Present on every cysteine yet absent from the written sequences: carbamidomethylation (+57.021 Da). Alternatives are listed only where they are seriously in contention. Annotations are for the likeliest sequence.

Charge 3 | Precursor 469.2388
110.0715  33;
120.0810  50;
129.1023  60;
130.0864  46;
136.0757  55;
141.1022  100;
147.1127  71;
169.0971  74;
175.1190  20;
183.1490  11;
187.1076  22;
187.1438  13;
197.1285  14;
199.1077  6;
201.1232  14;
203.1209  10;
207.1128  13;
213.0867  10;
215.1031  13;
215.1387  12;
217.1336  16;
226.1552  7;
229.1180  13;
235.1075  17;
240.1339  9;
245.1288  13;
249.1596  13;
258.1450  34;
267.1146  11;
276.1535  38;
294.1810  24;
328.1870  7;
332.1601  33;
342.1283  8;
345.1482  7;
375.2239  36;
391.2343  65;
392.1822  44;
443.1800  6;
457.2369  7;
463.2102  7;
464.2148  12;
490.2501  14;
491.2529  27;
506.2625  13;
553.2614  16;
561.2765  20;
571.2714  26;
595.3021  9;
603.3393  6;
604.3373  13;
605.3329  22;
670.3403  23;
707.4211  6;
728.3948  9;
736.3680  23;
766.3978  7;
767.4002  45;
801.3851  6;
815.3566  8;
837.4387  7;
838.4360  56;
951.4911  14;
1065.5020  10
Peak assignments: 147.1127 -> y1, 294.1810 -> y2, 391.2343 -> y3, 506.2625 -> y4, 605.3329 -> y5, 736.3680 -> y6, 226.1552 -> b2, 571.2714 -> b5, 670.3403 -> b6, 801.3851 -> b7, 129.1023 -> y1-H2O, 130.0864 -> y1-NH3, 553.2614 -> b5-H2O, 342.1283 -> int(PDE), 443.1800 -> int(PDET), 120.0810 -> imm. F
Candidates: {"KPDETVMVDPFK": "99%"}
Modified residues: none | Formula: C63H100N14O20S | Calculated monoisotopic mass: 1404.6959 Da | Error: -0.9 ppm | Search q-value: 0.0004 | From protein: Protein unc-45 homolog B (LOC118274680, A0A2H1V0Z9) | Taxon: Spodoptera frugiperda | Precursor neutral mass: 1404.695 Da | Order taken from the database: K1-P2, D3-T5

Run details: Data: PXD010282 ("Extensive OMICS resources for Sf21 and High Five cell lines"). Species in the dataset: Spodoptera frugiperda and Trichoplusia ni. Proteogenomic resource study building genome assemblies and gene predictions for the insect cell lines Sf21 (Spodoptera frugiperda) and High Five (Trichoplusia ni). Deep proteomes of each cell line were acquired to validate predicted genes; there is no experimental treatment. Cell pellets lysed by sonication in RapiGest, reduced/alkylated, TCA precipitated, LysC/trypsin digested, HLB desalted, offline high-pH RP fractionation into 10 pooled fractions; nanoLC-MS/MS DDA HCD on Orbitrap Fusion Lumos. The sample: strain: Sf21; material: cells; extract: tryptic peptides, high pH reversed-phase prefractionated; method: MaxQuant Andromeda peak list, HCD FTMS. The sample was digested using trypsin. These are deconvoluted peaks, so an ion of higher charge, the precursor included, can appear at its 1+ m/z.